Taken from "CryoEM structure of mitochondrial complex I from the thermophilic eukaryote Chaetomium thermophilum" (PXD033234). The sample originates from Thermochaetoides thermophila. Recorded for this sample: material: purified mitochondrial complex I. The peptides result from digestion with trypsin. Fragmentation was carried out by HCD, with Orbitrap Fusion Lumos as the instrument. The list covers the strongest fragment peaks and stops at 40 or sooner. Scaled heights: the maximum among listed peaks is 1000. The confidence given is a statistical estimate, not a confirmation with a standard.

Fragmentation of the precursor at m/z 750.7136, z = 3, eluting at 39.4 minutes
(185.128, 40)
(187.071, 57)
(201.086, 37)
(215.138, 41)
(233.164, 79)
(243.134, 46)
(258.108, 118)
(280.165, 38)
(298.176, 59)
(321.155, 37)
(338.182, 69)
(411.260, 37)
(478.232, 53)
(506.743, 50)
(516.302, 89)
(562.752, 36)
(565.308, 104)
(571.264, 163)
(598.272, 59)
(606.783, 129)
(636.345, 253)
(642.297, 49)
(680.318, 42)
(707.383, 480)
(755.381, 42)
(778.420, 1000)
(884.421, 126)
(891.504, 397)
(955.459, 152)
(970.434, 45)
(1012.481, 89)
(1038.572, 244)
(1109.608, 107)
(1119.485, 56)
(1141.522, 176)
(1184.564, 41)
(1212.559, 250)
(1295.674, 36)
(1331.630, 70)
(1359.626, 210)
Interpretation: LENRNQEAGEAFIAAANIYR
Conf.: 99%
Formula: C97H152N30O32; Bond coverage: 13 of 19; Protein: Vesicular-fusion protein sec17-like protein (CTHT_0008760, G0S051); Measured neutral mass: 2249.119 Da
Assignments: 185.128 -> IA internal; 187.071 -> GE internal; 201.086 -> EA internal; 215.138 -> a2; 243.134 -> b2; 258.108 -> QE internal; 321.155 -> y2-NH3; 338.182 -> y2; 478.232 -> b8++; 506.743 -> b9++; 562.752 -> b10-NH3++; 565.308 -> y4; 571.264 -> b10++; 598.272 -> b11-NH3++; 606.783 -> b11++; 636.345 -> y5; 680.318 -> b12++; 707.383 -> y6; 755.381 -> b6; 778.420 -> y7; 884.421 -> b7; 891.504 -> y8; 955.459 -> b8; 1012.481 -> b9; 1038.572 -> y9; 1109.608 -> y10; 1141.522 -> b10; 1184.564 -> a11; 1212.559 -> b11; 1295.674 -> y12; 1331.630 -> a12; 1359.626 -> b12